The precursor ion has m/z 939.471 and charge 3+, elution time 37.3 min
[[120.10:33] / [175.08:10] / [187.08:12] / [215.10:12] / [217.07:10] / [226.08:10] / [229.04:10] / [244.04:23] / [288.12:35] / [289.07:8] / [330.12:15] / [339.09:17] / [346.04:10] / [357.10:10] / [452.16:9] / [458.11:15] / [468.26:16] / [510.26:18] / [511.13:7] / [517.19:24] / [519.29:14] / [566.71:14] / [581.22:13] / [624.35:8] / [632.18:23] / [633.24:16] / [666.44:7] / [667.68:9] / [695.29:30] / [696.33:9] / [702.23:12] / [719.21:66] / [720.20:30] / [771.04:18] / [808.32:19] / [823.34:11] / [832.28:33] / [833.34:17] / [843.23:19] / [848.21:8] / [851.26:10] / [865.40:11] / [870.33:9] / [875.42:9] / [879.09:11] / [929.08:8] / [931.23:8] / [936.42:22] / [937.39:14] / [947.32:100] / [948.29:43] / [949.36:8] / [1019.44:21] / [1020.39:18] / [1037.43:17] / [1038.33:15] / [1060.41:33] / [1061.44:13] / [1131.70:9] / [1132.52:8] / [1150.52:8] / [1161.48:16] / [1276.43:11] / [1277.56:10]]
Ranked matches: {"IPQIENLGATLDQFDTIDLSDNDLR": 0.99}
Calculated mass: 2815.3876 Da
Backbone bonds with an ion: 19 of 24
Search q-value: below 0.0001
From protein: Probable U2 small nuclear ribonucleoprotein A' (U2A, Q9V4Q8)
Residues: 31-55
Neutral mass: 2815.391 Da
Peak identities:
mz,ion
175.08,y1
288.12,y2
517.19,y4
632.18,y5
719.21,y6
832.28,y7
947.32,y8
1060.41,y9
1161.48,y10
1276.43,y11
339.09,b3
452.16,b4
581.22,b5
695.29,b6
808.32,b7
865.40,b8
936.42,b9
1037.43,b10
519.29,b10^2
1150.52,b11
771.04,b14^2
879.09,b16^2
702.23,y6-NH3
848.21,b8-NH3
1019.44,b10-H2O
624.35,b12-H2O^2
120.10,F immonium
696.33,b6 M+1
720.20,y6 M+1
833.34,y7 M+1
937.39,b9 M+1
948.29,y8 M+1
1277.56,y11 M+1

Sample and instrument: Organisms in this study: Drosophila melanogaster and Homo sapiens. Nuclear extracts, anti-FLAG agarose immunoprecipitation, S-Trap digestion with trypsin; nanoLC-MS/MS on C18 PepMap column, Orbitrap Fusion, positive mode top-speed DDA with ion-trap CID MS/MS, label free. Recorded for this sample: strain: S2. Protease: trypsin. Which instrument? Orbitrap Fusion. Fragment m/z values are accurate only to about 0.5.